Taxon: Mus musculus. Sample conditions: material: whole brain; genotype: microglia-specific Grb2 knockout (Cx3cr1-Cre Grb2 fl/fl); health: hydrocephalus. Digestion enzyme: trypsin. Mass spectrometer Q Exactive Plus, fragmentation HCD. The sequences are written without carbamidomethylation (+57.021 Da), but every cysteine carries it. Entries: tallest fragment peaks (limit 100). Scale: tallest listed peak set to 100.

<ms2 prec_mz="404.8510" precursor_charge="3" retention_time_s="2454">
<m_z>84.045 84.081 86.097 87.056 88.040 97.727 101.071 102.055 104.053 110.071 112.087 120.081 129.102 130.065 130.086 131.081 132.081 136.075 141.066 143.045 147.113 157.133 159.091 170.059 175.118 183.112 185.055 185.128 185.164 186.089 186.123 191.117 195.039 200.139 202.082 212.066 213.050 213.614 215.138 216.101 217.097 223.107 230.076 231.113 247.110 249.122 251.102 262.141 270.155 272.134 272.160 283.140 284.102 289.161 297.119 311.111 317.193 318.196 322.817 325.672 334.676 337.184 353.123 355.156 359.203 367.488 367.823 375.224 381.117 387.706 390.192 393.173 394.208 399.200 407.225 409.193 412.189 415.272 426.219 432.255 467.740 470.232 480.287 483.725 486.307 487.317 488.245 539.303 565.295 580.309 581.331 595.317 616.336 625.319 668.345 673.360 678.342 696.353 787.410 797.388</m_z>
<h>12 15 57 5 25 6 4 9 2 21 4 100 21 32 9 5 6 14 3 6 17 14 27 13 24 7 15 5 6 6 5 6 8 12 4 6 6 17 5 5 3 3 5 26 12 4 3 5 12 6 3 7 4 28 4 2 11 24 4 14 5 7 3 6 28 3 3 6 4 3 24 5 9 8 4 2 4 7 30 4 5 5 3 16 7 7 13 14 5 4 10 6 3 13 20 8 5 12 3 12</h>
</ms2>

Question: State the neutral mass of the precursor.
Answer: In daltons, 1211.531, from (m/z − 1.00728) × 3.

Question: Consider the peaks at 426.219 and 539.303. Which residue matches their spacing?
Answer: The interval measures 113.084 and matches leucine or isoleucine (L/I), residue mass 113.084.

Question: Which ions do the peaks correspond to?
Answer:
mz,ion
175.118,y1
289.161,y2
426.219,y3
213.614,y3^2
539.303,y4
270.155,y4^2
668.345,y5
334.676,y5^2
797.388,y6
399.200,y6^2
230.076,b2
272.134,y2-17
409.193,y3-17
325.672,y5-18^2
390.192,y6-18^2
483.725,y7-17^2
212.066,b2-18
213.050,b2-17
88.040,a1
202.082,a2
84.045,Imm-E-18
86.097,Imm-L/I
87.056,Imm-N
102.055,Imm-E
110.071,Imm-H
112.087,Imm-R-17
159.091,Imm-W

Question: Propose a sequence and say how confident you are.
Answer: DNWEELHNR (secure, 99%)
Probably mixed in: LASYLDK (2+, m/z 405.22): y1 147.113, b2 185.128, y2 262.141, b3 272.160, y3 375.224, y5 625.319, y6 696.353